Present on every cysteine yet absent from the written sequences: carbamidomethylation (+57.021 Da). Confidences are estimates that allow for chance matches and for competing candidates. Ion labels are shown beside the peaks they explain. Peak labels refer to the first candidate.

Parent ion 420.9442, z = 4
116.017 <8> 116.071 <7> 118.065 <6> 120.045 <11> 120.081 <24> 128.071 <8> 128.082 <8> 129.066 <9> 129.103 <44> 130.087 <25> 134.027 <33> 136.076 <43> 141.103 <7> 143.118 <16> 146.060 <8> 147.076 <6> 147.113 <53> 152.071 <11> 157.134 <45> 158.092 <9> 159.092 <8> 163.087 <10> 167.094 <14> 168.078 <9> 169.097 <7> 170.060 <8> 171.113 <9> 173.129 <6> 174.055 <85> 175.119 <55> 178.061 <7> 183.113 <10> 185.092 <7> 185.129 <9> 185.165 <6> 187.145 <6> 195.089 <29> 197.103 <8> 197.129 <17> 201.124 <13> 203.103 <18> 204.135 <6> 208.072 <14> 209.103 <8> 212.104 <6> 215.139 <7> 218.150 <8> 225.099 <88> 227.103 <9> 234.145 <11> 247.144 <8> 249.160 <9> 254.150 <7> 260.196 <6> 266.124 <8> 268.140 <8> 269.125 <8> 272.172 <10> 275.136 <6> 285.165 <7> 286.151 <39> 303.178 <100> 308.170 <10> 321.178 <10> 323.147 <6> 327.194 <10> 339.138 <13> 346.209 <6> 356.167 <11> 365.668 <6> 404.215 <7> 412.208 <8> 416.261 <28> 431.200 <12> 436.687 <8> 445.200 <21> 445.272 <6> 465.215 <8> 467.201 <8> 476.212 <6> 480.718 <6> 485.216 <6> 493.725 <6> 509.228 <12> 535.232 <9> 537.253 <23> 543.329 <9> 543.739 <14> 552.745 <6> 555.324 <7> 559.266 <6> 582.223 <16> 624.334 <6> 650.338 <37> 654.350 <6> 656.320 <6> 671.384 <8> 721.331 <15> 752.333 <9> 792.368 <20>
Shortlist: unassigned
Observed mass: 1679.748 Da

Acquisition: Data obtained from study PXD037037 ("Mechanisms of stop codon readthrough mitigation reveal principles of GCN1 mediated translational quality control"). The study covers Caenorhabditis elegans and Homo sapiens. The protein sample was treated with trypsin for digestion. Spectra were recorded on Q Exactive HF using HCD fragmentation.